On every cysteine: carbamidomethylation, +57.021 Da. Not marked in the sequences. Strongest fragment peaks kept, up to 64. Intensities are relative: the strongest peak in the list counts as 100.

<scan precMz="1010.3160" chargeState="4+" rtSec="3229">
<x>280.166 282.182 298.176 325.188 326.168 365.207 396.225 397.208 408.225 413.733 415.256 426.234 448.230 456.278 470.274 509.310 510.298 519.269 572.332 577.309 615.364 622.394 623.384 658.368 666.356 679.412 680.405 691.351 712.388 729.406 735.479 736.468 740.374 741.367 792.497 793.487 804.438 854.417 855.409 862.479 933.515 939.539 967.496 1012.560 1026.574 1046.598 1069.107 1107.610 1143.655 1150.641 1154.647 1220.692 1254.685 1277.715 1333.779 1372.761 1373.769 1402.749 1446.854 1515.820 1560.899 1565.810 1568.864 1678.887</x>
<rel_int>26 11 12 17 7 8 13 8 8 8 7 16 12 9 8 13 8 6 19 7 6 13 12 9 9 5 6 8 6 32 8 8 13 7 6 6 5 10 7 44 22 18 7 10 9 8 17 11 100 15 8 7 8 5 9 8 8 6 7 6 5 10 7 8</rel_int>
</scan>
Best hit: AVPVQALLLN(deam)QELLLNPTHQIYPVTQPLAPVHNPISV
Conf.: uncertain
Other candidates: AVPVQALLLNQ(deam)ELLLNPTHQIYPVTQPLAPVHNPISV (outside chance); AVPVQ(deam)ALLLNQELLLNPTHQIYPVTQPLAPVHNPISV (outside chance)
These differ only in where the modification sits.
From protein: Beta-casein (CSN2, P05814) | Protein positions: 190-226 | Species: Homo sapiens
Identified fragments for the leading candidate:
- y4+, 415.256
- y6+, 666.356
- y8+, 862.479
- y9+, 933.515
- y10+, 1046.598
- y11+, 1143.655
- y11++, 572.332
- y13+, 1372.761
- y15+, 1568.864
- b7+, 679.412
- b8+, 792.497
- b12+, 1277.715
- y12-NH3+, 1254.685
- b13-NH3+, 1373.769
- int. PVT-H2O, 280.166
- int. PLA, 282.182
- int. PVT, 298.176
- int. PVQ, 325.188
- int. PVQA, 396.225
- int. LNPT, 426.234
- int. PVHN, 448.230
- int. PVQAL, 509.310
- int. PTHQI, 577.309
- int. PLAPVH, 615.364
- int. PVQALL, 622.394
- int. PVHNPI, 658.368
- int. PTHQIY, 740.374

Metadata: The sample was taken from Homo sapiens. The sample: material: breast milk. Which fragmentation method? HCD.